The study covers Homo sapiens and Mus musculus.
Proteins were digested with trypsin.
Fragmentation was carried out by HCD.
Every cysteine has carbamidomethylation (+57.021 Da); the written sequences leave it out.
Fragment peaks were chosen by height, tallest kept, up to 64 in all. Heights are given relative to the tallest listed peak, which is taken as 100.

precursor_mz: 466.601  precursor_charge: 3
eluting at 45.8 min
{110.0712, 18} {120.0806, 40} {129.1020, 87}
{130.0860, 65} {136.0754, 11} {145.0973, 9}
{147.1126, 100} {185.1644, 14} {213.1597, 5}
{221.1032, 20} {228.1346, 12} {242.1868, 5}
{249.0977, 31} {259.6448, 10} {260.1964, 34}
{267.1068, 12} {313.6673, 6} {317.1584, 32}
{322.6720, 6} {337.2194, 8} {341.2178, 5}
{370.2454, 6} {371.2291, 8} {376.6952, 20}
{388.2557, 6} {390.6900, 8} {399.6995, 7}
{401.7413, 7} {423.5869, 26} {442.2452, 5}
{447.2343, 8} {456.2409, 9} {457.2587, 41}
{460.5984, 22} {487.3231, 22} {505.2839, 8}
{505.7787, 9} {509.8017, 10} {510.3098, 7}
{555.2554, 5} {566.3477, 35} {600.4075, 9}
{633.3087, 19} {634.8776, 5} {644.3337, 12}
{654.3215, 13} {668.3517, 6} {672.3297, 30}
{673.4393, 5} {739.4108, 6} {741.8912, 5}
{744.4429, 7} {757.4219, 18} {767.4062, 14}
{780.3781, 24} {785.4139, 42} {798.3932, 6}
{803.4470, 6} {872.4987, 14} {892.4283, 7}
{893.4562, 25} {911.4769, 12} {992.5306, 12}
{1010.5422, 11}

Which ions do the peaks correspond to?
y1 at 147.1126 | y1-H2O at 129.1020 | y1-NH3 at 130.0860 | immonium F at 120.0806 | y9++ at 566.3477 | y2 at 260.1964 | b5-H2O++ at 317.1584 | b2-H2O at 249.0977 | y10+++ at 423.5869 | b7-H2O at 893.4562 | b6-H2O at 780.3781 | y4 at 487.3231 | p-H2O+++ at 460.5984 | b5-H2O at 633.3087 | immonium H at 110.0712 | int(LV-CO) at 185.1644 | b2 at 267.1068 | b8-H2O at 992.5306 | int(VQ) at 228.1346 | b7 at 911.4769 | b8 at 1010.5422 | b4-H2O++ at 259.6448 | y8++ at 509.8017 | y5 at 600.4075 | b8++ at 505.7787 | b7++ at 456.2409 | b6-H2O++ at 390.6900 | b7-H2O++ at 447.2343 | y3-NH3 at 371.2291 | b6++ at 399.6995 | y3-H2O at 370.2454 | b6 at 798.3932 | y3 at 388.2557 | y2-H2O at 242.1868 | int(LV) at 213.1597 | int(LVQ) at 341.2178 | y10++ at 634.8776

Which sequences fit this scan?
1. EHLRDFLVQIK - 0.99